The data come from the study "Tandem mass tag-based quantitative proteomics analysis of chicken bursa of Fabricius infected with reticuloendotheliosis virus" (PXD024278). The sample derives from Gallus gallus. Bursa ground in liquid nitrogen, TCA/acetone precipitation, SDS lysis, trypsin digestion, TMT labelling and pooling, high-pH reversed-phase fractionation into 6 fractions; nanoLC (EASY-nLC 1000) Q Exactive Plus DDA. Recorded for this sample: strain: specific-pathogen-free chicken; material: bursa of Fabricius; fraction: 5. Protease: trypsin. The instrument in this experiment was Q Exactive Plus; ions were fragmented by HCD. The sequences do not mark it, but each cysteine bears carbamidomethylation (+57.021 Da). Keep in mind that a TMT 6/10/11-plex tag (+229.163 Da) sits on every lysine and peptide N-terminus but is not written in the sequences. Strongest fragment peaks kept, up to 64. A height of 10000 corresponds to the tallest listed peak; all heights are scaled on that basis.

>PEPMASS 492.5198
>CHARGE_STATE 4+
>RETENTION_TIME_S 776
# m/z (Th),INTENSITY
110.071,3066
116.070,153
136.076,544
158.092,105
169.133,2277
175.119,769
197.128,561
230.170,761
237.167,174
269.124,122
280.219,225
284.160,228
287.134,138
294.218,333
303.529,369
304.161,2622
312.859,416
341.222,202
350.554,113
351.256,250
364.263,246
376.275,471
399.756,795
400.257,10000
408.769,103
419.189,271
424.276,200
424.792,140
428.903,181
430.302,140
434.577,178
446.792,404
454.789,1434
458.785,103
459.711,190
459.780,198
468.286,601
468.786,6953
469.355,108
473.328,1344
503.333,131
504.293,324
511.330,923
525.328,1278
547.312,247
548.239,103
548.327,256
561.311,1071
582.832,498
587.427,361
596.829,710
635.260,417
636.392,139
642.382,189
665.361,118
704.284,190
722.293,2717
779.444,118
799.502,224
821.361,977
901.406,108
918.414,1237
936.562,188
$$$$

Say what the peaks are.
175.119 y1 +R, 304.161 y2 +E, 419.189 y3 +D, 635.260 y5 +SE, 722.293 y6 +S, 821.361 y7 +V, 918.414 y8 +P, 459.711 y8 2+, 587.427 b1 +K, 294.218 b1 2+, 799.502 b3 +PD, 400.257 b3 2+, 936.562 b4 +H, 468.786 b4 2+, 312.859 b4 3+, 525.328 b5 2+ +I, 350.554 b5 3+, 158.092 y1-NH3, 287.134 y2-NH3, 704.284 y6-H2O, 459.780 b4-H2O 2+, 169.133 internal PV-CO, 197.128 internal PV, 284.160 internal PVS, 110.071 H immonium, 230.170 intact tag

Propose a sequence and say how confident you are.
KPDHIPVSSEDER
Posterior probability: 0.99

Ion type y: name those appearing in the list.
y1, y2, y3, y5, y6, y7 and y8.

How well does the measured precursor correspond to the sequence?
theoretical_mz=492.5204; error=-1.2 ppm.

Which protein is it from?
Ubiquitin-like modifier-activating enzyme 6 (UBA6, A0A8V0XNP1), residues 796 to 808.

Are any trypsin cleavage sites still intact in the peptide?
Count: 0.